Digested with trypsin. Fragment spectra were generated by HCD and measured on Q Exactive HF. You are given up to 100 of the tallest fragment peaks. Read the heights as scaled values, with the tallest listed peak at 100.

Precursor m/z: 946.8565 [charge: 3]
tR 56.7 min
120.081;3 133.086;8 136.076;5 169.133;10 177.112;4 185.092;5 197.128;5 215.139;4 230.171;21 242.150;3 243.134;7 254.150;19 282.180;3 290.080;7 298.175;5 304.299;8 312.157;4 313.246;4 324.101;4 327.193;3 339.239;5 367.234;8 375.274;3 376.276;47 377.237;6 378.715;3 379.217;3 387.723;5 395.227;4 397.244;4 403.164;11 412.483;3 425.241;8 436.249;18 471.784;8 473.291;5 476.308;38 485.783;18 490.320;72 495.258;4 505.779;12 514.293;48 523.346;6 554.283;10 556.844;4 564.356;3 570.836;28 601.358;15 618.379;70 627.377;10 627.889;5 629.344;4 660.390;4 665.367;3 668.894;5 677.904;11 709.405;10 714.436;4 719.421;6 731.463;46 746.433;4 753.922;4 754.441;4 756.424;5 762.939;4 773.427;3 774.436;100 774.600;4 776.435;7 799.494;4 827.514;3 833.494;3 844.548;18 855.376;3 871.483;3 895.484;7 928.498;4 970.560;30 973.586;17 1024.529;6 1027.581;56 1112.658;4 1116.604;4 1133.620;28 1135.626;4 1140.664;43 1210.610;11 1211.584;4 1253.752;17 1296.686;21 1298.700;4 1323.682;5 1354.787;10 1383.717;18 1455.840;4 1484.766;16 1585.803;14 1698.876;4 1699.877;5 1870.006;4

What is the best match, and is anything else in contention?
[TMT6plex]-FVPSNPVGILTTSYC[Carbamidomethyl]ELLQNK[TMT6plex]
Estimated probability: 99%
Other contenders: none found

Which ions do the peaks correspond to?
| m/z | ion |
|---|---|
| 376.276 | y1 |
| 490.320 | y2 |
| 618.379 | y3 |
| 731.463 | y4 |
| 844.548 | y5 |
| 973.586 | y6 |
| 1133.620 | y7 |
| 1296.686 | y8 |
| 1383.717 | y9 |
| 1484.766 | y10 |
| 1585.803 | y11 |
| 377.237 | b1 |
| 476.308 | b2 |
| 660.390 | b4 |
| 774.436 | b5 |
| 871.483 | b6 |
| 970.560 | b7 |
| 1027.581 | b8 |
| 1140.664 | b9 |
| 1253.752 | b10 |
| 1354.787 | b11 |
| 1455.840 | b12 |
| 473.291 | y2-NH3 |
| 601.358 | y3-NH3 |
| 714.436 | y4-NH3 |
| 827.514 | y5-NH3 |
| 1116.604 | y7-NH3 |
| 756.424 | b5-H2O |
| 169.133 | internal VP-CO |
| 185.092 | internal PS |
| 197.128 | internal VP |
| 215.139 | internal LT |
| 242.150 | internal LQ |
| 243.134 | internal EL |
| 254.150 | internal PVG |
| 290.080 | internal C[Carbamidomethyl]E |
| 324.101 | internal YC[Carbamidomethyl] |
| 367.234 | internal PVGI |
| 403.164 | internal C[Carbamidomethyl]EL |
| 495.258 | internal PSNPV |
| 120.081 | immonium F |
| 136.076 | immonium Y |
| 230.171 | whole tag |

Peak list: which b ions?
b1, b2, b4, b5, b6, b7, b8, b9, b10, b11 and b12.